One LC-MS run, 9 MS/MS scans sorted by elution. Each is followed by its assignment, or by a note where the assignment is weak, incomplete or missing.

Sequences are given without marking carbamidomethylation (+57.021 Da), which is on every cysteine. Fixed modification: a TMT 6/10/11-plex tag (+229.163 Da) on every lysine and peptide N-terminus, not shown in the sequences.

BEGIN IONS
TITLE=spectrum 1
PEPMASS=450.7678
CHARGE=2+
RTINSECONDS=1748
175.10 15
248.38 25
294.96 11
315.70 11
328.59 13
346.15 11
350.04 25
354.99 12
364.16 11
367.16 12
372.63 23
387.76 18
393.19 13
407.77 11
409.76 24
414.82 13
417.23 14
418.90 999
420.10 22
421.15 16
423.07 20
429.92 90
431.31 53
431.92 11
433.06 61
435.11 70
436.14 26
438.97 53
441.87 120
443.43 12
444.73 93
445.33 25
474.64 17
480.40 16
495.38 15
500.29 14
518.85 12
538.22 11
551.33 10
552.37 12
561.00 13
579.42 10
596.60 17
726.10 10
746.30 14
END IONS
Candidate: unknown

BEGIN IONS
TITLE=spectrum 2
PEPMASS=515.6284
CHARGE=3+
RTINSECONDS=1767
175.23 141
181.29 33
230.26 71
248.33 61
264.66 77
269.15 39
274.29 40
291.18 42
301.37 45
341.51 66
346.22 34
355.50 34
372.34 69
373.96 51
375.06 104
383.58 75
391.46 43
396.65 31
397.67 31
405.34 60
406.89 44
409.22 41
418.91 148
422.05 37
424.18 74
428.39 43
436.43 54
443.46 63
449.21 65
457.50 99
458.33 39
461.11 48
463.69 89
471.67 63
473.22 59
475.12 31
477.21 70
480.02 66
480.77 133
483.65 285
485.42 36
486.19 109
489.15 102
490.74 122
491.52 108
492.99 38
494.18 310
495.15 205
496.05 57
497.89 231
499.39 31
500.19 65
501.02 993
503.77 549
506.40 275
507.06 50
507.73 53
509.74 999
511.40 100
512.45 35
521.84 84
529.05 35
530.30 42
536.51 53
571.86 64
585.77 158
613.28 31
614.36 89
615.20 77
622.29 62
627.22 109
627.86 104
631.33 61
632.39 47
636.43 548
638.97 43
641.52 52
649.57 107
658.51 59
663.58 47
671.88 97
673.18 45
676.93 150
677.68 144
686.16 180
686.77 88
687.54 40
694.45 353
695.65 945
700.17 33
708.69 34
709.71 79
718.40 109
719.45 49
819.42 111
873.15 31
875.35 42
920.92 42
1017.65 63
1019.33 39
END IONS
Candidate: AARPTTSQQTVR
Assignment confidence: high, 99%
Mass error: +0.0 ppm
Fragment matches: 175.23 y1, 274.29 y2, 301.37 b1, 372.34 b2, 375.06 y3, 511.40 b3-NH3, 512.45 b3-NH3 isotope, 521.84 b8++, 585.77 b9++, 631.33 y5, 636.43 b10++, 676.93 b11-H2O++, 686.16 b11++, 718.40 y6, 719.45 y6 isotope, 819.42 y7, 1017.65 y9

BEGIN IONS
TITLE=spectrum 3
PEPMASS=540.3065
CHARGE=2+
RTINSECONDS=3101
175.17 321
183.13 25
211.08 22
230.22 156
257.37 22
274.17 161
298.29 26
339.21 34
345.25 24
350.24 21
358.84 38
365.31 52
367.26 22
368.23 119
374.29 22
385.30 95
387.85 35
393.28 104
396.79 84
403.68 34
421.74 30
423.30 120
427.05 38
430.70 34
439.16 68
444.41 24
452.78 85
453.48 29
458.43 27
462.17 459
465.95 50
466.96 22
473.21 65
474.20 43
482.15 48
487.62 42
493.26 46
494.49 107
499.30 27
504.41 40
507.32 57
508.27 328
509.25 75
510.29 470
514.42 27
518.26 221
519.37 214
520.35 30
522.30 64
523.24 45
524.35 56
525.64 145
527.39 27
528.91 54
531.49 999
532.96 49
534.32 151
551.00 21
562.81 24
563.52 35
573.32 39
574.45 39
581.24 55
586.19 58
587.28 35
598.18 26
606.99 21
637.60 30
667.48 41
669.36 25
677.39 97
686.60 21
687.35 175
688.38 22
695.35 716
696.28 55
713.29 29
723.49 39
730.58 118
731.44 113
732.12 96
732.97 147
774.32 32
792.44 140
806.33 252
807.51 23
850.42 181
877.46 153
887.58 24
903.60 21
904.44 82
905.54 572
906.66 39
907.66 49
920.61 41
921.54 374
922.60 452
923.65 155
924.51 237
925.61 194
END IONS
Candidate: YTSNPIR
Assignment confidence: fairly high, 85%
Mass error: +1.0 ppm
Fragment matches: 175.17 y1, 365.31 a1, 367.26 y3-H2O, 368.23 y3-NH3, 385.30 y3, 393.28 b1, 499.30 y4, 531.49 precursor-H2O++, 669.36 y6-H2O, 677.39 b4-H2O, 687.35 y6, 688.38 y6 isotope, 695.35 b4, 696.28 b4 isotope, 792.44 b5, 887.58 b6-H2O, 905.54 b6, 906.66 b6 isotope

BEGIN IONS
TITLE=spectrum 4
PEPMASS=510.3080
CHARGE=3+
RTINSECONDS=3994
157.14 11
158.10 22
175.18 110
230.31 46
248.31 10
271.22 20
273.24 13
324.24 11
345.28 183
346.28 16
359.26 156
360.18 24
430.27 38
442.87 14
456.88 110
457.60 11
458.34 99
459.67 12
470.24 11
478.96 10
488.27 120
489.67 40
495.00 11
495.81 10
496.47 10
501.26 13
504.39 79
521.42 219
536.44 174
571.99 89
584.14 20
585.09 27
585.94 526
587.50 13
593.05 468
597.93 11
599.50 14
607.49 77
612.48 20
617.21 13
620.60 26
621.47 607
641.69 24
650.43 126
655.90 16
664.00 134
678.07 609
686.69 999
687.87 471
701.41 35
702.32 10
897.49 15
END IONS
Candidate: DIPKEEALR
Assignment confidence: fairly high, 95%
Mass error: -0.3 ppm
Fragment matches: 158.10 y1-NH3, 175.18 y1, 345.28 b1, 359.26 y3, 360.18 y3 isotope, 430.27 a2, 456.88 b4++, 458.34 b2, 488.27 y4, 504.39 precursor-H2O+++, 521.42 b5++, 536.44 y7++, 584.14 y8-H2O++, 585.94 b6++, 593.05 y8++, 612.48 b7-H2O++, 621.47 b7++, 678.07 b8++

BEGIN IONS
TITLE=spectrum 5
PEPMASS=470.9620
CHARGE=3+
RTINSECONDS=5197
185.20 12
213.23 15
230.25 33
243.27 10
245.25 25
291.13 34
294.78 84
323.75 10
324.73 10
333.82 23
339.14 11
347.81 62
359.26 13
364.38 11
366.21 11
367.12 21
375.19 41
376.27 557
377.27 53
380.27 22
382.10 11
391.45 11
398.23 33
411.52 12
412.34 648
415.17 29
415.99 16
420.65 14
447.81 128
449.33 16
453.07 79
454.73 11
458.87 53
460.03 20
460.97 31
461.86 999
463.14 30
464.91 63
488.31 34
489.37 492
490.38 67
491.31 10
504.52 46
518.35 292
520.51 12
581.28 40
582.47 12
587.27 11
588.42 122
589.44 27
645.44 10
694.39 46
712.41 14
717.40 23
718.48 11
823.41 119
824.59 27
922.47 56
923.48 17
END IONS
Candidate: DHLIDVLK
Assignment confidence: medium, 65%
Fragment matches: 245.25 y2++, 294.78 y3++, 376.27 y1, 377.27 y1 isotope, 412.34 b5++, 461.86 b6++, 489.37 y2, 490.38 y2 isotope, 518.35 b7++, 588.42 y3, 589.44 y3 isotope, 823.41 b5, 824.59 b5 isotope, 922.47 b6, 923.48 b6 isotope

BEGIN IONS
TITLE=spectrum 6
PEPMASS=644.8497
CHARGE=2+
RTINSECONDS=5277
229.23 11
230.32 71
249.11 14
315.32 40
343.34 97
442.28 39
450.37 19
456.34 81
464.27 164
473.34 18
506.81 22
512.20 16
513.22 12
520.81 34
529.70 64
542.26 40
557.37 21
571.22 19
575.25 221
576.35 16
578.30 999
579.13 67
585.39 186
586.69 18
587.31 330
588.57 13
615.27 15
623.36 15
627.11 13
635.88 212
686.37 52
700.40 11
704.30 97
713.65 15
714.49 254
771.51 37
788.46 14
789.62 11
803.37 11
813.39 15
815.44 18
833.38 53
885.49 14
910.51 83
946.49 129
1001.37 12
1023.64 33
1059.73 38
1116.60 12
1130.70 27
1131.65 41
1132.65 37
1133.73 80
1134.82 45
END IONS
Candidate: LLEEGRLDD
Assignment confidence: high, 98%
Mass error: -1.9 ppm
Fragment matches: 249.11 y2, 315.32 a1, 343.34 b1, 456.34 b2, 464.27 b6++, 520.81 b7++, 575.25 y5, 576.35 y5 isotope, 578.30 b8++, 585.39 b3, 635.88 precursor-H2O++, 686.37 y6-H2O, 704.30 y6, 714.49 b4, 771.51 b5, 833.38 y7, 910.51 b6-NH3, 946.49 y8, 1023.64 b7-NH3

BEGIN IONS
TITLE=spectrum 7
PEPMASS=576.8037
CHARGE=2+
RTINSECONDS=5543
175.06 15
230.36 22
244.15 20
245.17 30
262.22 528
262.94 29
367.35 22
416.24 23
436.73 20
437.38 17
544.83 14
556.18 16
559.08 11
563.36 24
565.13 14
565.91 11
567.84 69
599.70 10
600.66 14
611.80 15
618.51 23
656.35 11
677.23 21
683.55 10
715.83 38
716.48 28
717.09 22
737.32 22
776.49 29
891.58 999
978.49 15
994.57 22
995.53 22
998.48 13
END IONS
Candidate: WFNVDSR
Assignment confidence: fairly high, 85%
Mass error: +0.2 ppm
Fragment matches: 245.17 y2-NH3, 262.22 y2, 416.24 b1, 563.36 b2, 567.84 precursor-H2O++, 677.23 b3, 737.32 y6, 776.49 b4, 891.58 b5, 978.49 b6

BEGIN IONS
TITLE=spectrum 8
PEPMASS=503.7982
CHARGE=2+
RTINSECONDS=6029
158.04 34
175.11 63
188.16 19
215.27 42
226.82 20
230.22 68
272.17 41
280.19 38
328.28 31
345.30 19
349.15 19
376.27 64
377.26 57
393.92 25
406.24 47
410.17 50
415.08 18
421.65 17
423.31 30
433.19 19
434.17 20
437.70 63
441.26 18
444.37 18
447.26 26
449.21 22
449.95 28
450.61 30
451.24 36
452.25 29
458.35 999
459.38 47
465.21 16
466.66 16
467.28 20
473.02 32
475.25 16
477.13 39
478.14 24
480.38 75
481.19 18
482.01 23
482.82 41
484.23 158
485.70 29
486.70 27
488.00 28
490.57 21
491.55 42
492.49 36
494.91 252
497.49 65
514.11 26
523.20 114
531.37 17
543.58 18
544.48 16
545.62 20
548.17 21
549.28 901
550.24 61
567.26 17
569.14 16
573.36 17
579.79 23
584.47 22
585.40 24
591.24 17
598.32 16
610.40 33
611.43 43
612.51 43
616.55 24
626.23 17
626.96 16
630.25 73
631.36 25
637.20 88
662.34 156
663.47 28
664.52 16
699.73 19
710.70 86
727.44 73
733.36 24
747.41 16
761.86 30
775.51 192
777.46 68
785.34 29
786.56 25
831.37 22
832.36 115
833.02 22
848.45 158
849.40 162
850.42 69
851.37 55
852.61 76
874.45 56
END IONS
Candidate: FGDILGR
Assignment confidence: fairly high, 85%
Mass error: +0.8 ppm
Fragment matches: 158.04 y1-NH3, 175.11 y1, 377.26 b1, 406.24 a2, 434.17 b2, 458.35 y4, 459.38 y4 isotope, 494.91 precursor-H2O++, 549.28 b3, 550.24 b3 isotope, 630.25 y6, 631.36 y6 isotope, 662.34 b4, 663.47 b4 isotope, 775.51 b5, 832.36 b6

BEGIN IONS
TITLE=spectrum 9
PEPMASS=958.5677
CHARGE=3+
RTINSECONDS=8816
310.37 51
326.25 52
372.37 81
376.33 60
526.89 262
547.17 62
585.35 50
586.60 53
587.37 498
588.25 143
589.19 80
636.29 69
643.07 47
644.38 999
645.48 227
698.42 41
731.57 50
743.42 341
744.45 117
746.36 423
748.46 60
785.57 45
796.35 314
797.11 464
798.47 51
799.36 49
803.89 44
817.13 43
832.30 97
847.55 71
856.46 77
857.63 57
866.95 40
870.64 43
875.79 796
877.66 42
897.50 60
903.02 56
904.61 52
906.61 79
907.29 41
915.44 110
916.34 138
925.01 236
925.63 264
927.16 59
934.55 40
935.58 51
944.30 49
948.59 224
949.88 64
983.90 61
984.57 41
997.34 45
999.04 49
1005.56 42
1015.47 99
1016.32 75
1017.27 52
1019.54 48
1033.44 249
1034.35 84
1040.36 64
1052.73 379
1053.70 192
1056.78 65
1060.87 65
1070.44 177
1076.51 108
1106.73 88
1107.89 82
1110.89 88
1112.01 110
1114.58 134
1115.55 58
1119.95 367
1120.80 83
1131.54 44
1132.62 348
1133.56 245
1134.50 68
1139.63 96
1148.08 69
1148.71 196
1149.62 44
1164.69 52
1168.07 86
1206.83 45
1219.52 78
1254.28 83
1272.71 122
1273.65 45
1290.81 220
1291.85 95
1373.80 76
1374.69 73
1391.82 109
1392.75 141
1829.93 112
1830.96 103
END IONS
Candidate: no reliable match

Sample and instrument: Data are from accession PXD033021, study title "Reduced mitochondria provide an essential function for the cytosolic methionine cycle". The sample originates from Paratrimastix pyriformis. The sample: material: cells; tmt channels: differential centrifugation subcellular fractions (LOPIT). Protease for the digest: trypsin. Peptides were fragmented with CID and the spectra were recorded on Orbitrap Fusion. Expect fragment mass errors of up to 0.5 m/z.